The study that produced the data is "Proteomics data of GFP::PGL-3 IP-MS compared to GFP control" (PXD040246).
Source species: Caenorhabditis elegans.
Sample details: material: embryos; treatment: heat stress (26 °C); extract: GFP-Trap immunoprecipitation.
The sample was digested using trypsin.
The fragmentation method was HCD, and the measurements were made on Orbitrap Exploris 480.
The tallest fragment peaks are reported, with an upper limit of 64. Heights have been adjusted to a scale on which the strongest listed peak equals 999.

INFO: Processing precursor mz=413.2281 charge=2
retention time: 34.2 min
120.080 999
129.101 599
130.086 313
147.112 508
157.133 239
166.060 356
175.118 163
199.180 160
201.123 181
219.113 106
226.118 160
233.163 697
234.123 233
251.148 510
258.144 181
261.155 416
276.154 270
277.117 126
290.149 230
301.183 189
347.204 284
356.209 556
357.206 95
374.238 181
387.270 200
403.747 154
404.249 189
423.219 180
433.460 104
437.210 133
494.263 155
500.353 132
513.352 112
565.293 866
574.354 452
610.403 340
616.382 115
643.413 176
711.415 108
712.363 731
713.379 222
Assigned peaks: 147.112 y1, 276.154 y2, 423.219 y3, 494.263 y4, 565.293 y5, 712.363 y6, 261.155 b2, 129.101 y1-H2O, 130.086 y1-NH3, 258.144 y2-H2O, 233.163 a2, 219.113 internal FA, 277.117 internal FE, 290.149 internal FAA, 120.080 Imm-F
First choice: IFAAFEK 99%
PTMs: none; Formula: C41H60N8O10; Theoretical neutral mass: 824.4432 Da; Precursor mass error: -1.9 ppm; Matched intensity: 53%; Bonds covered: 6 of 6; Precursor neutral mass: 824.442 Da; Residues whose order the peaks leave open: none